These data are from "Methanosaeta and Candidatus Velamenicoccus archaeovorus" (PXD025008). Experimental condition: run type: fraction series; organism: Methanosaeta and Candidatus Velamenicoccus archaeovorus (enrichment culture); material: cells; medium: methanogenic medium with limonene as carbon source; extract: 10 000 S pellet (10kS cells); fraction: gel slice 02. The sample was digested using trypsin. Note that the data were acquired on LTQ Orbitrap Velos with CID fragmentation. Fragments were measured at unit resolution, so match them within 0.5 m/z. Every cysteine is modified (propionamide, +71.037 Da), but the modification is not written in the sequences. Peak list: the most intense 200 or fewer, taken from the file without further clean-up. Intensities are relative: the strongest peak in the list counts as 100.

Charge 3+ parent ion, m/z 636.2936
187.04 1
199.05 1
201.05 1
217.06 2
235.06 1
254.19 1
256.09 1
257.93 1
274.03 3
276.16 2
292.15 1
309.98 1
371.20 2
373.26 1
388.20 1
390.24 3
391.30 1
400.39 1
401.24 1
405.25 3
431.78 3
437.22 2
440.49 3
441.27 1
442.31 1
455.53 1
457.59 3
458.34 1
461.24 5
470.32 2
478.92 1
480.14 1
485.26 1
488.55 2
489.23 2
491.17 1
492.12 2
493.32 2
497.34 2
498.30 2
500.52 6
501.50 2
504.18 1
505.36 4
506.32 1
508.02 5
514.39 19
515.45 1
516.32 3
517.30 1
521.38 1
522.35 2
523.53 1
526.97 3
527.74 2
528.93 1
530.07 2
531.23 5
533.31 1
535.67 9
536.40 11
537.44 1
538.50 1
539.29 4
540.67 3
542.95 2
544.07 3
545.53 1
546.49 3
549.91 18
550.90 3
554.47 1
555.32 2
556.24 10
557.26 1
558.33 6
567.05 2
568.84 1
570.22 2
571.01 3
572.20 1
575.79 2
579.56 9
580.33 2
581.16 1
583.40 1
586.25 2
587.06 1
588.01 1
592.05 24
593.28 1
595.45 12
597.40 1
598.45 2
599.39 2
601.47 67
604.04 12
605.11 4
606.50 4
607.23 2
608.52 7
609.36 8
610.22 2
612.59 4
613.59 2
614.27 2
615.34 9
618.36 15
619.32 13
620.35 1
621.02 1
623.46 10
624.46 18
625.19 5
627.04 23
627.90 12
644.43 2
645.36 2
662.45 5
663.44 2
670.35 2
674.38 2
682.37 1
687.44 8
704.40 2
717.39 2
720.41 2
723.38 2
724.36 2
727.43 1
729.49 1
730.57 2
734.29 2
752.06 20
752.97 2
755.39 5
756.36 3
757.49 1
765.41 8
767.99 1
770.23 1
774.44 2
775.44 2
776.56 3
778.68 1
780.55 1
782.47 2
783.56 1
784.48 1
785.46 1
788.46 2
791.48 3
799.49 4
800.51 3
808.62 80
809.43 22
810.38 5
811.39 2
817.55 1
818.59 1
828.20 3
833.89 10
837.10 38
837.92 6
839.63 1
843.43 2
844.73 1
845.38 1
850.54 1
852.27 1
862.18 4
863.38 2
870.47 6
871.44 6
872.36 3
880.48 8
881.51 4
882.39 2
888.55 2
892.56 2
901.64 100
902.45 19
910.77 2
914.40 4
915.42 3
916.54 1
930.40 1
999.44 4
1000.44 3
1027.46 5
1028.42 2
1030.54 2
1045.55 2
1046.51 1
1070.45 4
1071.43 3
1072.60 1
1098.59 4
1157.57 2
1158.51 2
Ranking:
1) APSREEEDLAM[Oxidation]KELGES - 99%
Mods: oxidation on M11
Elemental formula: C77H127N21O33S
Explained intensity: 40%
Bond coverage: 9 of 16
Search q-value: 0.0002
Peak assignments: {"662.45": "y6", "880.48": "y8", "914.40": "b8", "1027.46": "b9", "514.39": "b9++", "1098.59": "b10", "549.91": "b10++", "623.46": "b11++", "687.44": "b12++", "752.06": "b13++", "808.62": "b14++", "837.10": "b15++", "901.64": "b16++", "601.47": "b16+++", "663.44": "y6 iso1", "881.51": "y8 iso1", "915.42": "b8 iso1", "1028.42": "b9 iso1"}